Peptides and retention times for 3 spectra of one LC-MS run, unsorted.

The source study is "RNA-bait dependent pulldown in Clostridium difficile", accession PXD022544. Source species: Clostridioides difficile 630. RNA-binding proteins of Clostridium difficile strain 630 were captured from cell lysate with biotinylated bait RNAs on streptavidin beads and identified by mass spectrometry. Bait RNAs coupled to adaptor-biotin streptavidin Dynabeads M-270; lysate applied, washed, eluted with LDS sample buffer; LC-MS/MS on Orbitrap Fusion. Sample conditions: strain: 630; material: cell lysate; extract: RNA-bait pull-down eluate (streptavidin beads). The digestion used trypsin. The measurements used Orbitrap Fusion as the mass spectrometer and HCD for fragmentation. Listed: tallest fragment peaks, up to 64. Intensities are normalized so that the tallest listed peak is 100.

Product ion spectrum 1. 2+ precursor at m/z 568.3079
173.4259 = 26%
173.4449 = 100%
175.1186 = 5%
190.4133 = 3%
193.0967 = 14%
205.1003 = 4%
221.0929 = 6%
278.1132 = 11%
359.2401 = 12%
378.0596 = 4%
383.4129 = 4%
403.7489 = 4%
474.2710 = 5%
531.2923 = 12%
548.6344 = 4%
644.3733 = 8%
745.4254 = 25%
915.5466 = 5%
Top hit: GYGITIGN[+0.9840]ALR
Conf.: firm
Fragment matches:
175.1186,y1
193.0967,a2
221.0929,b2
278.1132,b3
359.2401,y3
474.2710,y4
531.2923,y5
644.3733,y6
745.4254,y7
Retention time: 29.6 min

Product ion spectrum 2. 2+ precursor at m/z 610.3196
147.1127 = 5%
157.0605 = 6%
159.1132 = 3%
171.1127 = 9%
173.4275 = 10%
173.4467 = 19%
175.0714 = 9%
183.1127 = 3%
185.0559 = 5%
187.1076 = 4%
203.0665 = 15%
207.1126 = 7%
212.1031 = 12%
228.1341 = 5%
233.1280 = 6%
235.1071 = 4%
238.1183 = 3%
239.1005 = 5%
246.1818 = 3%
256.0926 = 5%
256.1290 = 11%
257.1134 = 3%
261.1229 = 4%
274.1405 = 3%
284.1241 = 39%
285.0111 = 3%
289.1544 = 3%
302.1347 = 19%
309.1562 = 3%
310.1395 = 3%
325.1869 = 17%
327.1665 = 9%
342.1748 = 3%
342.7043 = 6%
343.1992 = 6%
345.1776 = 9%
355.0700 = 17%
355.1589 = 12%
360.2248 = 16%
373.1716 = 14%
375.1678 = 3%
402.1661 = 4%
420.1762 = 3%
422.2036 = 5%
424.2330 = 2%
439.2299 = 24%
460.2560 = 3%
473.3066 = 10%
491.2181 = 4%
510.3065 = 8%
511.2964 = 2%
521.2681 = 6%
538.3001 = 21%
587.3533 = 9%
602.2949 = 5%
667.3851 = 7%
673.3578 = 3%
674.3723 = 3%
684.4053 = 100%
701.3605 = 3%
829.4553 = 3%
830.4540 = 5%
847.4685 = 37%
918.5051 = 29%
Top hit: N[+0.9840]SVAYPNLNVK
Conf.: firm
Fragment matches:
147.1127,y1
159.1132,int SV-CO
171.1127,int VA
175.0714,a2
185.0559,b2-H2O
187.1076,int SV
203.0665,b2
207.1126,int AY-CO
212.1031,int PN
228.1341,int NL
233.1280,int YP-CO
235.1071,int AY
246.1818,y2
261.1229,int YP
274.1405,a3
284.1241,b3-H2O
302.1347,b3
325.1869,int PNL
342.1748,int NLN
342.7043,y6++
343.1992,y3-NH3
345.1776,a4
355.1589,b4-H2O
360.2248,y3
373.1716,b4
375.1678,int YPN
424.2330,y7++
439.2299,int PNLN
473.3066,y4
538.3001,int PNLNV
587.3533,y5
684.4053,y6
847.4685,y7
918.5051,y8
Retention time: 27.4 min

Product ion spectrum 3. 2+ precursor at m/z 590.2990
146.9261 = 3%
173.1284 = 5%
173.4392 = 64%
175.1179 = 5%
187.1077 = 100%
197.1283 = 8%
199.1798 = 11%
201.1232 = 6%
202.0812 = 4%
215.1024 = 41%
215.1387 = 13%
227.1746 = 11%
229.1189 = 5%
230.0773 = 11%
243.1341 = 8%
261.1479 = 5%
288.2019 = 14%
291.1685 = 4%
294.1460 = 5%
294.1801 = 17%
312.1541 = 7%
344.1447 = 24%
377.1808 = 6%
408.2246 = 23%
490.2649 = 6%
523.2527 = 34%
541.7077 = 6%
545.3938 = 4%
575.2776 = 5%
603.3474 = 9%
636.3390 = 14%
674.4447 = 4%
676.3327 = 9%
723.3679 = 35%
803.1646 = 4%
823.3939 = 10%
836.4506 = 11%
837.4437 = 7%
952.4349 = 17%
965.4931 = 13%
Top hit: DVEISLN[+0.9840]NFK
Conf.: good
Other possibilities: DVEISLNN[+0.9840]FK (speculative)
Fragment matches, assuming the first:
173.1284,int IS-CO
187.1077,a2
201.1232,int IS
202.0812,int N[+0.9840]N-CO
215.1024,b2
215.1387,int EI-CO
229.1189,int VE
230.0773,int N[+0.9840]N
243.1341,int EI
294.1801,y2
344.1447,b3
408.2246,y3
523.2527,y4
636.3390,y5
723.3679,y6
836.4506,y7
965.4931,y8
Retention time: 29.9 min